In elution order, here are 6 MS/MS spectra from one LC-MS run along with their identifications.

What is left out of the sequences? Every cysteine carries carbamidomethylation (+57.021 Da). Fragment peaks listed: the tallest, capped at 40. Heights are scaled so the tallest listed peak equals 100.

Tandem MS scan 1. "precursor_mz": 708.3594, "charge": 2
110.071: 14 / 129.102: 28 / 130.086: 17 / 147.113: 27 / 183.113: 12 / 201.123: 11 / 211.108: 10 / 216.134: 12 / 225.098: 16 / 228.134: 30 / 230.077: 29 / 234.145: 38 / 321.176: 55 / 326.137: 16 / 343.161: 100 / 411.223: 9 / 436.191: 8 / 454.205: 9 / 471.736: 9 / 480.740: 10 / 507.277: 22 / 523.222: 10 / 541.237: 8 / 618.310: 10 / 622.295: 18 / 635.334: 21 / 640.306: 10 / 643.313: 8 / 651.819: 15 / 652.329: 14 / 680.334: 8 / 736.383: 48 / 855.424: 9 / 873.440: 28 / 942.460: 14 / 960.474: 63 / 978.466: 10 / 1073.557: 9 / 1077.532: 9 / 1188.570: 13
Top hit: INDISHTQSVSSK (confidence 0.99)
Theoretical neutral mass: 1414.7052 Da
Peaks accounted for: y1 at 147.113, y2 at 234.145, y3 at 321.176, y5 at 507.277, y6 at 635.334, y7 at 736.383, y8 at 873.440, y9 at 960.474, y9²⁺ at 480.740, y10 at 1073.557, y12²⁺ at 651.819, b2 at 228.134, b3 at 343.161, b6 at 680.334, y1-H2O at 129.102, y1-NH3 at 130.086, y2-H2O at 216.134, y6-NH3 at 618.310, y8-H2O at 855.424, y9-H2O at 942.460, y9-H2O²⁺ at 471.736, b2-NH3 at 211.108, b3-NH3 at 326.137, b9-H2O at 978.466, b10-H2O at 1077.532, int. IS-H2O at 183.113, int. IS at 201.123, int. SH at 225.098, int. ND at 230.077, int. SHTQ at 454.205, immonium H at 110.071

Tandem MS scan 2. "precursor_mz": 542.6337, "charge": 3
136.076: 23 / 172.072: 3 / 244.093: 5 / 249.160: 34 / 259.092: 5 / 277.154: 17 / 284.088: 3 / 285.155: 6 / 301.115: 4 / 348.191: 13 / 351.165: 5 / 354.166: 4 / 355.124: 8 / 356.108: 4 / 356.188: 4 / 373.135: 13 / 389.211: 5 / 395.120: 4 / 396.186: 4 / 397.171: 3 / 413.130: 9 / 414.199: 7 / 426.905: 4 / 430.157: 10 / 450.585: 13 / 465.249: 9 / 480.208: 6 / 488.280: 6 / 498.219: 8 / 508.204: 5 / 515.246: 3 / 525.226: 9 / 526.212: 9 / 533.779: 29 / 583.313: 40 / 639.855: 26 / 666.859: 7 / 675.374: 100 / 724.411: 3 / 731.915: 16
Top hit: YLAIVHATNSQRPR (confidence 0.90)
Theoretical neutral mass: 1624.8798 Da
Peaks accounted for: y8²⁺ at 465.249, y9²⁺ at 533.779, y10²⁺ at 583.313, y11²⁺ at 639.855, y11³⁺ at 426.905, y12²⁺ at 675.374, y12³⁺ at 450.585, y13²⁺ at 731.915, y13³⁺ at 488.280, b2 at 277.154, b3 at 348.191, y12-NH3²⁺ at 666.859, a2 at 249.160, immonium Y at 136.076

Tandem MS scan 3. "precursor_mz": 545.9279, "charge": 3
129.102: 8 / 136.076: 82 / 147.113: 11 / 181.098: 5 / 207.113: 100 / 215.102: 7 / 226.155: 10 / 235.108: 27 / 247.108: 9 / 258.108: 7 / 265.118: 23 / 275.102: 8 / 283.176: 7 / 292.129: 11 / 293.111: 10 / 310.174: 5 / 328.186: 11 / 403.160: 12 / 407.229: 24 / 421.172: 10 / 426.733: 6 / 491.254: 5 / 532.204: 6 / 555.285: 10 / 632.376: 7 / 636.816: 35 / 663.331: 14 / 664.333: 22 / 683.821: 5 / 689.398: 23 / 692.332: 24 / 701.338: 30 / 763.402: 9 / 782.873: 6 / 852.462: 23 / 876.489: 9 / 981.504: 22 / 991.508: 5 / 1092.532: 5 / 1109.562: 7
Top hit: AYEYQEYGPKPYK (confidence 0.99)
Theoretical neutral mass: 1634.7617 Da
Peaks accounted for: y1 at 147.113, y2 at 310.174, y3 at 407.229, y5 at 632.376, y6 at 689.398, y7 at 852.462, y7²⁺ at 426.733, y8 at 981.504, y8²⁺ at 491.254, y9 at 1109.562, y9²⁺ at 555.285, y10²⁺ at 636.816, y11²⁺ at 701.338, y12²⁺ at 782.873, b2 at 235.108, y1-H2O at 129.102, y9-NH3 at 1092.532, y11-H2O²⁺ at 692.332, a2 at 207.113, int. PK at 226.155, int. QE at 258.108, int. YE-CO at 265.118, int. YE-H2O at 275.102, int. GPK at 283.176, int. YQ at 292.129, int. YE at 293.111, int. EYQ-H2O at 403.160, int. EYQ at 421.172, immonium Y at 136.076

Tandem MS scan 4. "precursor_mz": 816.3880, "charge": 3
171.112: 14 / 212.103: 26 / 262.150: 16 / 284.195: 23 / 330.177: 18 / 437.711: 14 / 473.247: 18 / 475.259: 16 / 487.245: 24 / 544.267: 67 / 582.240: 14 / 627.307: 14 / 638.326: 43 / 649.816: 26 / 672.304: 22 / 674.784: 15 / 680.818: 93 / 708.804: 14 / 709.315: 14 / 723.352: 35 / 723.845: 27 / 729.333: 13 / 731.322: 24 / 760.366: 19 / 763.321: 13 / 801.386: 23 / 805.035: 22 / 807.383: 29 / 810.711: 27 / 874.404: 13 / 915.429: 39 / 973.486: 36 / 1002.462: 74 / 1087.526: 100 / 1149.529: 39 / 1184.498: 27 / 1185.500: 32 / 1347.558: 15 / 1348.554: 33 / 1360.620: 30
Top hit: VEGTHHVNVNPNFSNYYNVSR (confidence 0.99)
Theoretical neutral mass: 2446.1414 Da
Peaks accounted for: y2 at 262.150, y4 at 475.259, y5 at 638.326, y6 at 801.386, y7 at 915.429, y8 at 1002.462, y9 at 1149.529, y11 at 1360.620, y11²⁺ at 680.818, b7 at 760.366, b8 at 874.404, b8²⁺ at 437.711, b9 at 973.486, b9²⁺ at 487.245, b10 at 1087.526, b10²⁺ at 544.267, b12²⁺ at 649.816, b13²⁺ at 723.352, y11-NH3²⁺ at 672.304, y12-NH3²⁺ at 729.333, p-NH3³⁺ at 810.711, int. NP at 212.103

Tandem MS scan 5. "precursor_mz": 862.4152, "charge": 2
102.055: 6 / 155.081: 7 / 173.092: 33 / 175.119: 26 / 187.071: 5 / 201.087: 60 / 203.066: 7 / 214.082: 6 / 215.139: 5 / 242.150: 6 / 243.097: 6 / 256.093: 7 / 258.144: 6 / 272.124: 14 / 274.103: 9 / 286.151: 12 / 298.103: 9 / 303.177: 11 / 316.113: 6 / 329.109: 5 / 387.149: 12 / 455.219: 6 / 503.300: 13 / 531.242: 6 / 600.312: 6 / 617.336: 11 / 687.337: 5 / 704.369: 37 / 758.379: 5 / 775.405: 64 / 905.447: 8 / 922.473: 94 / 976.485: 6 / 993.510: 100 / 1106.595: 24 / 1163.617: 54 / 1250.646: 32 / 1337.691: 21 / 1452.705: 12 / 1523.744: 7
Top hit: AEADSSGLAFASNSLQR (confidence 0.99)
Theoretical neutral mass: 1722.8173 Da
Peaks accounted for: y1 at 175.119, y2 at 303.177, y5 at 617.336, y6 at 704.369, y7 at 775.405, y8 at 922.473, y9 at 993.510, y10 at 1106.595, y11 at 1163.617, y12 at 1250.646, y13 at 1337.691, y14 at 1452.705, y15 at 1523.744, b2 at 201.087, b3 at 272.124, b4 at 387.149, y2-NH3 at 286.151, y5-NH3 at 600.312, y6-NH3 at 687.337, y7-NH3 at 758.379, y8-NH3 at 905.447, y9-NH3 at 976.485, a2 at 173.092, int. AD at 187.071, int. DS at 203.066, int. LQ at 242.150, int. ADS-H2O at 256.093, int. SGL at 258.144, int. ADS at 274.103, int. EAD-H2O at 298.103, int. EAD at 316.113, immonium E at 102.055

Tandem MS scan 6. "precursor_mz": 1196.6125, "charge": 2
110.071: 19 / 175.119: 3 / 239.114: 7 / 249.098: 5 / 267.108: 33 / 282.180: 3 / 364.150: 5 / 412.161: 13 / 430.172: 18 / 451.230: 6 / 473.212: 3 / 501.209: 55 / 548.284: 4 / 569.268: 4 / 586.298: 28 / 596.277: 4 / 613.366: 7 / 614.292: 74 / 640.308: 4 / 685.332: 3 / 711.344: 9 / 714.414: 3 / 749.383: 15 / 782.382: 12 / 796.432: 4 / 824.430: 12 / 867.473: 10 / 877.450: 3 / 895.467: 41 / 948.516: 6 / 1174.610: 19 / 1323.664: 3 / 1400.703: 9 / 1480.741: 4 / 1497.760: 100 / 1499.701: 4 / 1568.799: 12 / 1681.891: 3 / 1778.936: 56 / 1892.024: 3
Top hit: HEYALPLAPPEPEYATPIVER (confidence 0.99)
Theoretical neutral mass: 2391.2111 Da
Peaks accounted for: y1 at 175.119, y5 at 613.366, y6 at 714.414, y8 at 948.516, y10 at 1174.610, y12 at 1400.703, y13 at 1497.760, y13²⁺ at 749.383, y14 at 1568.799, y15 at 1681.891, y16 at 1778.936, y17 at 1892.024, b2 at 267.108, b3 at 430.172, b4 at 501.209, b5 at 614.292, b6 at 711.344, b7 at 824.430, b8 at 895.467, y13-NH3 at 1480.741, b2-H2O at 249.098, b3-H2O at 412.161, b5-H2O at 596.277, b8-H2O at 877.450, a2 at 239.114, a4 at 473.212, a5 at 586.298, a7 at 796.432, a8 at 867.473, int. ALP at 282.180, int. EYA at 364.150, immonium H at 110.071

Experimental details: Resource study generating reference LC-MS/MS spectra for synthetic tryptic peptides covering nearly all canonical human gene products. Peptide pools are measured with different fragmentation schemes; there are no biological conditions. Sample details: run type: standard. Frag. method: HCD. These are synthetic peptides, not a digest.